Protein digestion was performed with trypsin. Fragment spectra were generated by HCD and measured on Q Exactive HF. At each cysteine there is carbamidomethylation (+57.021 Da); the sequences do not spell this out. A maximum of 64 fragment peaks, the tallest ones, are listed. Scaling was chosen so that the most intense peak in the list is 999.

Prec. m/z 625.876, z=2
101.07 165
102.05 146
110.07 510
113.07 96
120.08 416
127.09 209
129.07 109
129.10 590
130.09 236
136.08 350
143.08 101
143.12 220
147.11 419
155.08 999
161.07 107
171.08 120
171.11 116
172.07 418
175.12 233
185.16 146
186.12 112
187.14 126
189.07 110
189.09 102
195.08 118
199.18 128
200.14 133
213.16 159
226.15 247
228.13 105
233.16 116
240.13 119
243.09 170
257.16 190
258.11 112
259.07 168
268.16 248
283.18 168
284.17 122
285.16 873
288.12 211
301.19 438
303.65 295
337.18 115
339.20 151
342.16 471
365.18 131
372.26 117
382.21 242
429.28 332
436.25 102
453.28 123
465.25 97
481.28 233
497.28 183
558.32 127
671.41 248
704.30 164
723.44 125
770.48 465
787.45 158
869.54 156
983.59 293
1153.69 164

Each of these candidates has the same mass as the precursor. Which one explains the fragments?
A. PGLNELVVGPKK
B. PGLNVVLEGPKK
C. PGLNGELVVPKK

The answer is B. How many b and y ions does each candidate match? 9 for A, 13 for B and 8 for C.

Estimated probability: 0.99
Assigned peaks:
102.05 → imm(E)
127.09 → a2
129.10 → y1-H2O
130.09 → y1-NH3
147.11 → y1
155.08 → b2
268.16 → b3
283.18 → GPK internal
285.16 → GLN internal
365.18 → b4-NH3
372.26 → y3
382.21 → b4
429.28 → y4
453.28 → a5
481.28 → b5
558.32 → y5
671.41 → y6
770.48 → y7
869.54 → y8
983.59 → y9
1153.69 → y11